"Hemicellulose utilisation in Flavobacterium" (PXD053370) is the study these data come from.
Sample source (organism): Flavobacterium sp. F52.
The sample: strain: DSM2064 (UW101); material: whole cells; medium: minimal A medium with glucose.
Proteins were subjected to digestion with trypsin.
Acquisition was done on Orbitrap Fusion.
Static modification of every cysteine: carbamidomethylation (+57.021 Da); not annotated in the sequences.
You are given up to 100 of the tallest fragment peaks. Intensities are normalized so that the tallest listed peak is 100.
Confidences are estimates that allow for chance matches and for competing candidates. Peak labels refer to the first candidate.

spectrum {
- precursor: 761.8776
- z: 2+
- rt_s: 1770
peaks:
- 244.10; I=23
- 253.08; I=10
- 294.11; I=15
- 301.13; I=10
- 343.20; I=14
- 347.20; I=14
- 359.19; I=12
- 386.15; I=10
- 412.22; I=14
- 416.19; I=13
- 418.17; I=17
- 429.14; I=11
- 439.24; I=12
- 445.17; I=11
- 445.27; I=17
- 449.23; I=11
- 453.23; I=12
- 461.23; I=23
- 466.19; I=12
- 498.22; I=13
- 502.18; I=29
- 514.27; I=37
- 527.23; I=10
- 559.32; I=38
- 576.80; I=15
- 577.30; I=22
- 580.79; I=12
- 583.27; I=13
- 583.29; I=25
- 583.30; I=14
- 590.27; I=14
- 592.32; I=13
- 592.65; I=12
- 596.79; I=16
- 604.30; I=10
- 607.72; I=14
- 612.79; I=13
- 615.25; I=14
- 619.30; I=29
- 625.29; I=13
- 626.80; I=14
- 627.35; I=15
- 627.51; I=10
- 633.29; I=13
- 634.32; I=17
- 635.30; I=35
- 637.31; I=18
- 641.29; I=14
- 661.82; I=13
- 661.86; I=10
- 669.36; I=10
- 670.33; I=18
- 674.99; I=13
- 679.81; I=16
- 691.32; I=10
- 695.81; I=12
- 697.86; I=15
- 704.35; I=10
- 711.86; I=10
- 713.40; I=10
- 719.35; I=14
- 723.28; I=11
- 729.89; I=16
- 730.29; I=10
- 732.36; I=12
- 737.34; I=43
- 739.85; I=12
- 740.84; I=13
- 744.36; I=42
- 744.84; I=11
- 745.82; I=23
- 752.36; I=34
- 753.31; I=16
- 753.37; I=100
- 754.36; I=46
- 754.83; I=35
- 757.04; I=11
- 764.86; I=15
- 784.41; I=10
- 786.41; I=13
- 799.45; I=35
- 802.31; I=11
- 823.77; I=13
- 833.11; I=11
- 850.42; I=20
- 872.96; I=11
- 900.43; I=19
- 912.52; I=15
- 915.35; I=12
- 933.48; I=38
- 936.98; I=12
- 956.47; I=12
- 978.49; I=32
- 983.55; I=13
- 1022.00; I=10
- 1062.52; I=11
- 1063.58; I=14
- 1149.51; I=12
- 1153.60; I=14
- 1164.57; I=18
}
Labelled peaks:
753.37: parent-NH3^2+
737.34: y6
933.48: b7
978.49: y8
461.23: y4
850.42: y7
1164.57: y9
590.27: y5
786.41: b6
359.19: b3
1062.52: b8
Peptide: KETWQIFENEAK
How sure: 0.85
Competing matches: KETWQLFENEAK, 0.15
PTMs: none; Calculated monoisotopic mass: 1521.7464 Da; Precursor error: -3.7 ppm; Share of listed intensity explained: 19%; Backbone bonds with an ion: 6 of 11; Measured neutral mass: 1521.741 Da